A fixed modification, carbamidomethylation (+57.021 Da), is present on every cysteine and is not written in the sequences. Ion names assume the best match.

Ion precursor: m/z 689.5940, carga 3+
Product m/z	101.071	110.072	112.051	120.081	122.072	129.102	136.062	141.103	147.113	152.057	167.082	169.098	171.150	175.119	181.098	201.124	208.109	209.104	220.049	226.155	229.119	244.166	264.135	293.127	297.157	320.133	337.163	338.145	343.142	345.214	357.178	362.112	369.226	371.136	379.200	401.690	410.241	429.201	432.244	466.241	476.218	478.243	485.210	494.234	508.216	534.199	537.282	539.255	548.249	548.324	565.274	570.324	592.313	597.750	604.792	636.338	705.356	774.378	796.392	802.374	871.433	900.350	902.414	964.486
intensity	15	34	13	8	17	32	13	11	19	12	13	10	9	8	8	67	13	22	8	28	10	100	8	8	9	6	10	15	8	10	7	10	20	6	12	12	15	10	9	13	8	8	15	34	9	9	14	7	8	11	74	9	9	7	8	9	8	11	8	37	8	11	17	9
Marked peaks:
147.113	y1 +K
244.166	y2 +P
345.214	y3 +T
432.244	y4 +S
636.338	y6 +GF
534.199	y9 2+ +PS[+79.9663]S[+79.9663]
229.119	b2 +DI
357.178	b3 +Q
494.234	b4 +H
565.274	b5 +A
129.102	y1-H2O
226.155	y2-H2O
705.356	y7-H3PO4
485.210	y9-H3PO4 2+
548.249	b5-NH3
902.414	b9-H3PO4
201.124	a2
466.241	a4
537.282	a5
141.103	internal AP-CO
169.098	internal AP
209.104	internal HA
337.163	internal QHA
101.071	imm Q
110.072	imm H
120.081	imm F
Suggested sequence: DIQHAPGS[+79.9663]NPS[+79.9663]S[+79.9663]GFSTPK, high
Formula: C78H122N23O37P3; Theoretical neutral mass: 2065.7585 Da; Backbone bonds with an ion: 10 of 17; Observed mass: 2065.760 Da; Order not fixed by the main ion series: D1-I2, P6-N9, P10-S12, G13-F14

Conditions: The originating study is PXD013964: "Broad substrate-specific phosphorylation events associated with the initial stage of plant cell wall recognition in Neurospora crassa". Origin (species): Neurospora crassa. The spectra were recorded on Q Exactive.